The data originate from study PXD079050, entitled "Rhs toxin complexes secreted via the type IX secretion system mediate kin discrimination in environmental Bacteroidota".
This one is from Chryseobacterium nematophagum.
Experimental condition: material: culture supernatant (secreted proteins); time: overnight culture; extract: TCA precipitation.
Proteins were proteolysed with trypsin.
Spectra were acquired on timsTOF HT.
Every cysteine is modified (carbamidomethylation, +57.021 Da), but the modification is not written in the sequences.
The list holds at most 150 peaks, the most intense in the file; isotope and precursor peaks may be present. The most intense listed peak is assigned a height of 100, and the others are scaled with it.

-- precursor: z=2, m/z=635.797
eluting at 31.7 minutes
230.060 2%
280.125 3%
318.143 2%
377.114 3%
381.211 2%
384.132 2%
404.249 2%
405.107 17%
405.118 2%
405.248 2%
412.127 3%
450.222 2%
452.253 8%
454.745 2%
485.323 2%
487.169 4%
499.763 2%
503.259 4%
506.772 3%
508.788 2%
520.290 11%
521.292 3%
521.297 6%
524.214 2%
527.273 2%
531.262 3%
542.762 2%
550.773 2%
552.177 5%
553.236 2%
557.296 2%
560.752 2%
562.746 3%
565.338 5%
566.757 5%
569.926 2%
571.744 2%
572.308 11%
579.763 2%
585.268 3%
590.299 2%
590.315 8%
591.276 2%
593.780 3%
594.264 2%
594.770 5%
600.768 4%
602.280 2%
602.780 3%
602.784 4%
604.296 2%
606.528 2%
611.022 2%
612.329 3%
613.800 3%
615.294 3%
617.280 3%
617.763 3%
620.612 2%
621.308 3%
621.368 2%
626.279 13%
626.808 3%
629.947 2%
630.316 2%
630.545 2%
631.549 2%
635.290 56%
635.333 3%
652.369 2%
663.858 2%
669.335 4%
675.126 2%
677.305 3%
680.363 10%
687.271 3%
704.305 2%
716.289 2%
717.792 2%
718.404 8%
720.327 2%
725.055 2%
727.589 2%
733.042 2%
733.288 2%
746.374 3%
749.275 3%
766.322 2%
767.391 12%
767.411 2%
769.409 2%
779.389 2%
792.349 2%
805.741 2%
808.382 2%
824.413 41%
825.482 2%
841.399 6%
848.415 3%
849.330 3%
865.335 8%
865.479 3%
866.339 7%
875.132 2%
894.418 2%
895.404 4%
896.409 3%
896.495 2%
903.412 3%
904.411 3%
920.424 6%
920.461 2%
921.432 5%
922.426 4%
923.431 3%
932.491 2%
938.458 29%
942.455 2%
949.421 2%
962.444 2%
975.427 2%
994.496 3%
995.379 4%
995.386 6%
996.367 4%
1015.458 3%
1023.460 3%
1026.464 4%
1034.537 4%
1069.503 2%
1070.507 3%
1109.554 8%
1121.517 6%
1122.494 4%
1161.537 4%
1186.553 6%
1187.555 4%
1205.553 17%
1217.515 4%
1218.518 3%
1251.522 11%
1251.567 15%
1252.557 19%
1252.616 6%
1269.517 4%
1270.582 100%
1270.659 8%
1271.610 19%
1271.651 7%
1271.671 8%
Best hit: GGSMNGSDLASFK (confidence 0.99)
Mods: none
Molecular formula: C52H83N15O20S
Theoretical neutral mass: 1269.5660 Da
Explained intensity: 14%
Backbone bonds with an ion: 8 of 12
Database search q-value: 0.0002
Explained peaks: [(381.211, "y3"), (452.253, "y4"), (487.169, "b6-NH3"), (565.338, "y5"), (680.363, "y6"), (767.391, "y7"), (824.413, "y8"), (920.461, "y9-H2O"), (938.458, "y9"), (1069.503, "y10"), (1070.507, "y10 isotope")]